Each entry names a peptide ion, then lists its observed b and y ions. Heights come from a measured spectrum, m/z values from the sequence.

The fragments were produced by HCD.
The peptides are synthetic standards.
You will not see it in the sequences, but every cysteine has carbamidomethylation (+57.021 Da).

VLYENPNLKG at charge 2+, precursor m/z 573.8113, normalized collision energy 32
204.134 13 = y2+
213.160 60 = b2+
317.218 6 = y3+
376.223 5 = b3+
431.261 5 = y4+
467.735 3 = y8++
505.266 2 = b4+
524.277 2 = y9++
528.314 63 = y5+
642.357 40 = y6+
771.400 35 = y7+
934.463 100 = y8+
1047.547 17 = y9+

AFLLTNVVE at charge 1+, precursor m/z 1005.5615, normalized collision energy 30
148.060 5 = y1+
219.113 54 = b2+
247.129 8 = y2+
332.197 100 = b3+
346.197 3 = y3+
445.281 22 = b4+
546.329 20 = b5+
660.372 14 = b6+
759.440 47 = b7+

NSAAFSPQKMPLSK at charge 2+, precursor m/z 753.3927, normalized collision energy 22
234.145 33 = y2+
273.119 33 = b3+
344.156 33 = b4+
444.282 100 = y4+
928.528 67 = y8+
1015.560 67 = y9+
1062.504 67 = b10+
1162.629 33 = y10+